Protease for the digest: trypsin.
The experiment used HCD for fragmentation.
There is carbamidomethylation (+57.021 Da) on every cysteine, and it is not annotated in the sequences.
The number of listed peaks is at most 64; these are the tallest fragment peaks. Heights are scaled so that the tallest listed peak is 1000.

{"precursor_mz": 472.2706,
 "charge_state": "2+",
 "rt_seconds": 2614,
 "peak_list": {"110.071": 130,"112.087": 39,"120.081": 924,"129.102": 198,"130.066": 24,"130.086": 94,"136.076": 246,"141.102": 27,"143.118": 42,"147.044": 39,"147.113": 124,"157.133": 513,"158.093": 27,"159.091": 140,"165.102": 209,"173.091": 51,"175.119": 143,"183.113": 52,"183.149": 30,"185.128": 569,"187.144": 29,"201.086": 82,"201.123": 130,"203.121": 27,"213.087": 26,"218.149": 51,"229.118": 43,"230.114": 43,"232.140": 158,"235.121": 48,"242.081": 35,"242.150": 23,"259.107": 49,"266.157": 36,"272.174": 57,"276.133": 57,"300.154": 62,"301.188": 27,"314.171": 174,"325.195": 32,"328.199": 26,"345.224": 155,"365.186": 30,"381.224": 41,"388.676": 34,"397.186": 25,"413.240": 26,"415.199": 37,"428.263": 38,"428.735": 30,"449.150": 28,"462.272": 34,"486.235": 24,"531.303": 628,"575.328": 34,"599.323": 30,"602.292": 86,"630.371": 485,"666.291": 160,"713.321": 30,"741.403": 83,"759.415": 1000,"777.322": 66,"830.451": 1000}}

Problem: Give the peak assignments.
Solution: 112.087 -> imm R-NH3; 157.133 -> a2; 158.093 -> y1-NH3; 159.091 -> imm W; 173.091 -> int AE-CO; 175.119 -> y1; 185.128 -> b2; 201.086 -> int AE; 201.123 -> int EV-CO; 229.118 -> int EV; 232.140 -> y2; 266.157 -> y4++; 300.154 -> int AEV; 314.171 -> b3; 328.199 -> y3-NH3; 345.224 -> y3; 397.186 -> int EVW-H2O; 413.240 -> b4; 415.199 -> int EVW; 486.235 -> int AEVW; 531.303 -> y4; 599.323 -> b5; 630.371 -> y5; 741.403 -> y6-H2O; 759.415 -> y6; 830.451 -> y7

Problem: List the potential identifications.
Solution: IAEVWIGR 99%

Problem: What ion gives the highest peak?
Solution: The peak at m/z 759.415 is the ion y6, which here means the last 6 residues (EVWIGR), charge 1+.

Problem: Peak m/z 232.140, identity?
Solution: The annotation at m/z 232.140 is y2, which stands for the last 2 residues (GR), charge 1+.